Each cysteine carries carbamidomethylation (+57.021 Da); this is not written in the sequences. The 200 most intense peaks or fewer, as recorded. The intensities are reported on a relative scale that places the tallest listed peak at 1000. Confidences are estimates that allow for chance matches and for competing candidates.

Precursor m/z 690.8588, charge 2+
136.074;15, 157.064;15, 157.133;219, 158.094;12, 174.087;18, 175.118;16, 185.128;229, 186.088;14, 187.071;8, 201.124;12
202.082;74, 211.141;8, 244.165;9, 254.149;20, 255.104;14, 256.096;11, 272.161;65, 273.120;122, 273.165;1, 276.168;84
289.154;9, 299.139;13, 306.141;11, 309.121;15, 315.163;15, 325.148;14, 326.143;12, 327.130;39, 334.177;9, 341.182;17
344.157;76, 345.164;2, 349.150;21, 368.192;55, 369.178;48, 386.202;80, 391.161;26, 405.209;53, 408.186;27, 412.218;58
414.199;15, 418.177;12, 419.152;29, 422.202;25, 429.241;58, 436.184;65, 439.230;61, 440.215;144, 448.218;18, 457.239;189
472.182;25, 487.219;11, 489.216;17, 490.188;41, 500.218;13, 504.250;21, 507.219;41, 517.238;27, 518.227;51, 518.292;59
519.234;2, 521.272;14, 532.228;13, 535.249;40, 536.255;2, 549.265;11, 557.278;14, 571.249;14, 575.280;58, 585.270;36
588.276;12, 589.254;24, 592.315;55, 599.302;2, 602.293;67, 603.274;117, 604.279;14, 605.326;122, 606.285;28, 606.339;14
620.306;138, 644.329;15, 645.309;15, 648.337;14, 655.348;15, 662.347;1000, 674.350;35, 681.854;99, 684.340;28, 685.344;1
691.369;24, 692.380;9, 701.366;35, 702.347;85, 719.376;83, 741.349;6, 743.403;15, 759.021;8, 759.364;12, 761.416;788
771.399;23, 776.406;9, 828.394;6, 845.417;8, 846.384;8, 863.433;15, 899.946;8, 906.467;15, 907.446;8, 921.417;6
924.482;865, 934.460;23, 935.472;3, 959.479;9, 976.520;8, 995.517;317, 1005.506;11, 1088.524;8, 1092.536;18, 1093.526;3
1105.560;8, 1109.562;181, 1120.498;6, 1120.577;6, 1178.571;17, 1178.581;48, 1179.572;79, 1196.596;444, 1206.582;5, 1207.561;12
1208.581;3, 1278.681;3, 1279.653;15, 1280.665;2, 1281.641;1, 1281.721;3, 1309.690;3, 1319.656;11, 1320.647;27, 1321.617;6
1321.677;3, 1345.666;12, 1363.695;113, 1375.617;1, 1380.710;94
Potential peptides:
1. ALSNAYVGSLETR [very strong, 99%]
PTMs: none; Theoretical neutral mass: 1379.7045 Da; Error: -1.0 ppm; Matched intensity: 81%; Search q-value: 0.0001; Measured neutral mass: 1379.703 Da; Order not fixed by the main ion series: none
Fragment annotation:
* 136.074 = imm. Y
* 157.133 = a2
* 158.094 = y1-17
* 174.087 = internal-SN-28
* 175.118 = y1
* 185.128 = b2
* 186.088 = internal-NA
* 201.124 = internal-LS
* 202.082 = internal-SN
* 244.165 = a3
* 254.149 = b3-18
* 272.161 = b3
* 273.120 = internal-SNA
* 273.165 = b3 iso1
* 276.168 = y2
* 334.177 = internal-AYV
* 349.150 = internal-NAY
* 368.192 = b4-18
* 369.178 = b4-17
* 386.202 = b4
* 405.209 = y3
* 436.184 = internal-SNAY
* 439.230 = b5-18
* 440.215 = b5-17
* 448.218 = internal-NAYV
* 457.239 = b5
* 518.292 = y4
* 602.293 = b6-18
* 603.274 = b6-17
* 604.279 = b6-17 iso1
* 605.326 = y5
* 620.306 = b6
* 644.329 = y6-18
* 645.309 = y6-17
* 655.348 = y12^2
* 662.347 = y6
* 681.854 = precursor-18^2
* 701.366 = b7-18
* 702.347 = b7-17
* 719.376 = b7
* 743.403 = y7-18
* 759.364 = b8-17
* 761.416 = y7
* 776.406 = b8
* 845.417 = b9-18
* 846.384 = b9-17
* 863.433 = b9
* 906.467 = y8-18
* 907.446 = y8-17
* 924.482 = y8
* 959.479 = b10-17
* 976.520 = b10
* 995.517 = y9
* 1088.524 = b11-17
* 1092.536 = y10-17
* 1105.560 = b11
* 1109.562 = y10
* 1178.581 = y11-18
* 1179.572 = y11-17
* 1196.596 = y11
* 1206.582 = b12
* 1309.690 = y12
* 1380.710 = precursor

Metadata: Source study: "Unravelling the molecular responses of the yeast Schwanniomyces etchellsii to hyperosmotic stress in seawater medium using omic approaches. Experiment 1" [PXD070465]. The sample: organism: Schwanniomyces etchellsii; strain: CECT 11406; material: yeast cells. The digestion used trypsin. Instrument of acquisition: TripleTOF 6600+.